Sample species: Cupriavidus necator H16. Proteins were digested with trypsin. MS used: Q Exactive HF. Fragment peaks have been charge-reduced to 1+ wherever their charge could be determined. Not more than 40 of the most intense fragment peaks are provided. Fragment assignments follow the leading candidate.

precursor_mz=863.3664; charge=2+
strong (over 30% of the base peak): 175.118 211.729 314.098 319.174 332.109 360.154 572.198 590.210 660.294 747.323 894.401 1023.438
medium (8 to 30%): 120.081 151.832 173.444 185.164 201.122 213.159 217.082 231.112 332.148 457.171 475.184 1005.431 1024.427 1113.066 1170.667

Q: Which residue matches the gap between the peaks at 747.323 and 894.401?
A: It works out to 147.078, which fits phenylalanine (F) (residue mass 147.068).

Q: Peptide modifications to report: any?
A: Modified: yes (cyclisation to pyroglutamate on the N-terminus).

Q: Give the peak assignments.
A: 120.081 = F immonium, 175.118 = y1, 217.082 = int(TD), 231.112 = a2, 314.098 = int(TDD-H2O), 319.174 = y3, 332.109 = int(TDD), 360.154 = b3, 457.171 = b4-H2O, 475.184 = b4, 572.198 = b5-H2O, 590.210 = b5, 660.294 = y6, 747.323 = y7, 894.401 = y8, 1005.431 = y9-H2O, 1023.438 = y9

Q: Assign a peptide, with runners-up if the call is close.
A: {"(-17.03)-QFTDDIEFSPEDGSR": "very high"}

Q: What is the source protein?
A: 2-isopropylmalate synthase (leuA, Q0KCT8), residues 131 to 145.